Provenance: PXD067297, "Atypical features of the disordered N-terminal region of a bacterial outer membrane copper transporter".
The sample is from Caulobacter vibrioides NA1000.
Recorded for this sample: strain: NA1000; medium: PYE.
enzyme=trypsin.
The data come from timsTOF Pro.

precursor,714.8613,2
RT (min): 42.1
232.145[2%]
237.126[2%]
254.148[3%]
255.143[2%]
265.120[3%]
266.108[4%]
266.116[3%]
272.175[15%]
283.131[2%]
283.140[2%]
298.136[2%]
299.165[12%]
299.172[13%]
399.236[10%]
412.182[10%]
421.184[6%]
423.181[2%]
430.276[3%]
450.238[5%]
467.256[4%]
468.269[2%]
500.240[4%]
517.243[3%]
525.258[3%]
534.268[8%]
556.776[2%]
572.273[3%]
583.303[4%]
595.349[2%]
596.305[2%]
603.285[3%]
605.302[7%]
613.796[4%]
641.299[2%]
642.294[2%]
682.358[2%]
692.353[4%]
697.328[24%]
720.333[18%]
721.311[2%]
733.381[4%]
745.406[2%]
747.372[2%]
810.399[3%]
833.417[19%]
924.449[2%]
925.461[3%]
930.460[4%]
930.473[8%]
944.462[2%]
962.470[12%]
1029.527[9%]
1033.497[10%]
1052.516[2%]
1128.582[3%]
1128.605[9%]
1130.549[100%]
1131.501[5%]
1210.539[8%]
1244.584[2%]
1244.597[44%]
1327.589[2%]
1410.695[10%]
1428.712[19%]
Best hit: LANPAELDALMDR
Probability: 0.99
Mods: none
Elemental formula: C60H101N17O21S
Precursor mass error: +0.1 ppm
Cleavages seen: 9 of 12
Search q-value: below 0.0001
Source protein: Glycine cleavage system H protein (gcvH, B8H4V5)
Organism: Caulobacter vibrioides
Precursor neutral mass: 1427.708 Da
Order not fixed by the main ion series: L1-A2, M11-R13
Ions assigned: 421.184: y(3), 534.268: y(4), 605.302: y(5), 720.333: y(6), 833.417: y(7), 962.470: y(8), 1033.497: y(9), 517.243: y(9)++, 1130.549: y(10), 1244.597: y(11), 299.172: b(3), 467.256: b(5), 596.305: b(6), 944.462: y(8)-H2O, 556.776: y(10)-H2O++, 613.796: y(11)-H2O++, 450.238: b(5)-NH3, 692.353: b(7)-NH3, 1428.712: precursor, 283.140: internal ANP, 412.182: internal NPAE
Likely interfering peptide: WIVVDAENAVVGR, 2+, precursor 714.38. Ions: 399.236: b(3), 430.276: y(4), 930.460: y(9), 1029.527: y(10), 1128.605: y(11)